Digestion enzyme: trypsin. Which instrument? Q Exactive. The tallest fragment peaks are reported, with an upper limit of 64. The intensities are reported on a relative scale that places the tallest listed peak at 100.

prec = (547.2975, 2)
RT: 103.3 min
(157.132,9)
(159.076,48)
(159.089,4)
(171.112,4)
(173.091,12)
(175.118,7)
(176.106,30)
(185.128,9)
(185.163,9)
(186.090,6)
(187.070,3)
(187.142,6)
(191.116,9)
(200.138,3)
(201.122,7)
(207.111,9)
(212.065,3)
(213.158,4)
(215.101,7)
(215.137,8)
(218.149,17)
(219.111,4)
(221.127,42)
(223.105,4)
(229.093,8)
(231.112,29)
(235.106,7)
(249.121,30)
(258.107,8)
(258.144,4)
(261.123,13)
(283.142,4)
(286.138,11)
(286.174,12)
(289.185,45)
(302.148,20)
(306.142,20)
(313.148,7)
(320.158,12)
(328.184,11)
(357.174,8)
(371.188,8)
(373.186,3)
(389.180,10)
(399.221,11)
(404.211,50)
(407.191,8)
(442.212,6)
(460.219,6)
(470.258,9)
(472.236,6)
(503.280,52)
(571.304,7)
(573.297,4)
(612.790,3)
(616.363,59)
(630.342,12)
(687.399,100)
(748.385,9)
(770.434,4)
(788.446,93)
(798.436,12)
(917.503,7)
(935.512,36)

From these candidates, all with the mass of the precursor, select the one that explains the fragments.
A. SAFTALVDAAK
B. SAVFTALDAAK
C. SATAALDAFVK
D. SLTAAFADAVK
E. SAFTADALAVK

A, i.e. SAFTALVDAAK. Series b and y, matched ions: 11 for A, 6 for B, 2 for C, 2 for D and 7 for E.

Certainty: 0.99
Peak labels: 218.149 y(2), 289.185 y(3), 404.211 y(4), 503.280 y(5), 616.363 y(6), 687.399 y(7), 788.446 y(8), 935.512 y(9), 159.076 b(2), 306.142 b(3), 407.191 b(4), 200.138 y(2)-18, 201.122 y(2)-17, 770.434 y(8)-18, 917.503 y(9)-18, 389.180 b(4)-18, 460.219 b(5)-18, 573.297 b(6)-18, 157.132 internal AL-28, 173.091 internal TA, 185.128 internal AL, 185.163 internal LV-28, 187.070 internal DA, 191.116 internal AF-28, 213.158 internal LV, 215.101 internal VD, 219.111 internal AF, 221.127 internal FT-28, 231.112 internal FT-18, 249.121 internal FT, 258.107 internal DAA, 286.138 internal VDA, 286.174 internal TAL, 302.148 internal AFT-18, 320.158 internal AFT, 328.184 internal LVD, 357.174 internal VDAA, 399.221 internal ALVD